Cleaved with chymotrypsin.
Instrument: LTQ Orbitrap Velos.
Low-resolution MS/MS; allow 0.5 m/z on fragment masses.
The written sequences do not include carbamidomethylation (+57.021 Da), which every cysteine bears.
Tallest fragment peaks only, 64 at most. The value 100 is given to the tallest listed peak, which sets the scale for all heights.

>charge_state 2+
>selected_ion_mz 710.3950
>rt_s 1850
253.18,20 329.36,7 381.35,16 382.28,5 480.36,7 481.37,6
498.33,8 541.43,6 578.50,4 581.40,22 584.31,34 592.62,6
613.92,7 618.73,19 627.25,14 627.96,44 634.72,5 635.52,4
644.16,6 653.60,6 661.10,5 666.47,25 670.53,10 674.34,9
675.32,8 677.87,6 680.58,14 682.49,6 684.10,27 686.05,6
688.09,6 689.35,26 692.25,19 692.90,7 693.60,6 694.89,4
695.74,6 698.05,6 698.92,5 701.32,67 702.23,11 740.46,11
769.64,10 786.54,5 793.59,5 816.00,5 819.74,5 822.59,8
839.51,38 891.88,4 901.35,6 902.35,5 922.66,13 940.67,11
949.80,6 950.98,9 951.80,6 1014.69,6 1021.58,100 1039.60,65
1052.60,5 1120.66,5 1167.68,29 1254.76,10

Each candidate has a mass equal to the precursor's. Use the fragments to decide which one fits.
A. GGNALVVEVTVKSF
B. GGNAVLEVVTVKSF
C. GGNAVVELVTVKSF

C, GGNAVVELVTVKSF.

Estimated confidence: near certain
Fragment assignments:
* 253.18 = y2
* 381.35 = y3
* 498.33 = b6
* 581.40 = y5
* 584.31 = b12++
* 627.25 = b7
* 627.96 = b13++
* 653.60 = y12++
* 680.58 = y6
* 701.32 = precursor-H2O++
* 740.46 = b8
* 793.59 = y7
* 839.51 = b9
* 922.66 = y8
* 940.67 = b10
* 1021.58 = y9
* 1039.60 = b11
* 1120.66 = y10
* 1167.68 = b12
* 1254.76 = b13